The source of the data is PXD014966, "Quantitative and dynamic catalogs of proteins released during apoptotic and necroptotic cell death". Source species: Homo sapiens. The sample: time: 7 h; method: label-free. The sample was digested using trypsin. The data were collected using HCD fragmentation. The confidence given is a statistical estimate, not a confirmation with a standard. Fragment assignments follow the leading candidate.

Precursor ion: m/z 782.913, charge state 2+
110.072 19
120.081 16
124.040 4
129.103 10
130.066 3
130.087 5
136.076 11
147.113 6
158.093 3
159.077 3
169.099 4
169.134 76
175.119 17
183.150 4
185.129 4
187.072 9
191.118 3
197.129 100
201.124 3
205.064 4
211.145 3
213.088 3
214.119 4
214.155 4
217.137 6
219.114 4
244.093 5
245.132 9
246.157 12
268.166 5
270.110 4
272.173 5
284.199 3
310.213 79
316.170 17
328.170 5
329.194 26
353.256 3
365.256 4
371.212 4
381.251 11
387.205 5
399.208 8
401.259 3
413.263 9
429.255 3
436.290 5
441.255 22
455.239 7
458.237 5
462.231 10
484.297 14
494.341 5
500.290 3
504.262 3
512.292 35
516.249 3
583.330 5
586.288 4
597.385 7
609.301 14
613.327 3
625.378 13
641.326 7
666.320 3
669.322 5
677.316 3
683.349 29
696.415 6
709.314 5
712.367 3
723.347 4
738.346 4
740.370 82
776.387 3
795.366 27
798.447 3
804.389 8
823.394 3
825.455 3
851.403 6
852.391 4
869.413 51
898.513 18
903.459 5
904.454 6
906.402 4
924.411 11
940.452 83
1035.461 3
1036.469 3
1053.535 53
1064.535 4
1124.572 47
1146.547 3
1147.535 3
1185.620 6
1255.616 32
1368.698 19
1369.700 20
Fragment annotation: 197.129 [b2], 940.452 [y10], 740.370 [y8], 310.213 [b3], 169.134 [a2], 1053.535 [y11], 869.413 [y9], 1124.572 [y12], 512.292 [b5], 1255.616 [y13], 683.349 [y7], 329.194 [y3], 441.255 [b4], 1369.700 [y14 isotope], 1368.698 [y14], 175.119 [y1], 316.170 [int(LMA)], 484.297 [a5], 625.378 [b6], 187.072 [int(EG)], 245.132 [int(LM)], 597.385 [a6], 217.137 [int(LM-CO)], 696.415 [b7], 851.403 [y9-H2O], 387.205 [int(MALA)], 458.237 [y4], 272.173 [y2], 723.347 [y8-NH3], 852.391 [y9-NH3], 185.129 [int(AL)], 429.255 [int(LMAL)], 159.077 [int(EG-CO)], 825.455 [b8], 158.093 [y1-NH3], 666.320 [y7-NH3]
Interpretation: PVLMALAEGPGAEGPR
Match confidence: 99%
Next best: none in contention
Modified residues: none; Molecular formula: C68H113N19O21S; Theoretical neutral mass: 1563.8079 Da; Matched intensity: 70%; Bond coverage: 12 of 15; Precursor neutral mass: 1563.811 Da; Residues the ladder does not order: P1-V2, P10-A12